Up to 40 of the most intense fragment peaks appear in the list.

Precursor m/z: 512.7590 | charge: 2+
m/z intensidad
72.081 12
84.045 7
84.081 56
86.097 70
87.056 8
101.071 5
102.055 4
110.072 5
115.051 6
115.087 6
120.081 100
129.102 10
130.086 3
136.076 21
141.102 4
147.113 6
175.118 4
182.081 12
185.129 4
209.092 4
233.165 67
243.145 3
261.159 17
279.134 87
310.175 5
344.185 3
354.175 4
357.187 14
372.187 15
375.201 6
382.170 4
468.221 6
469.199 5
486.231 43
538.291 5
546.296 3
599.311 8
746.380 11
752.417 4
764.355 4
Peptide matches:
  FLNK(gg)EPY (prob. 0.98)
Cleavages seen: 4 of 6 | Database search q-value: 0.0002 | Measured neutral mass: 1023.503 Da
Identified fragments: y1+ 182.08, y2+ 279.13, y5+ 764.36, b2+ 261.16, b3+ 375.20, b5+ 746.38, b3-H2O+ 357.19, a2+ 233.17, int. K(gg)E-H2O 354.18, int. K(gg)E 372.19, int. NK(gg)E-H2O 468.22, int. NK(gg)E 486.23, int. LNK(gg)E 599.31, imm. E-H2O 84.05, imm. L/I 86.10, imm. N 87.06, imm. E 102.06, imm. F 120.08, imm. Y 136.08

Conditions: The sample was taken from Mus musculus. Sample details: material: macrophages; treatment: interleukin-4; extract: K-ε-GG ubiquitin remnant peptide enrichment. Proteolysis: trypsin. Instrument: Q Exactive (fragmentation by HCD).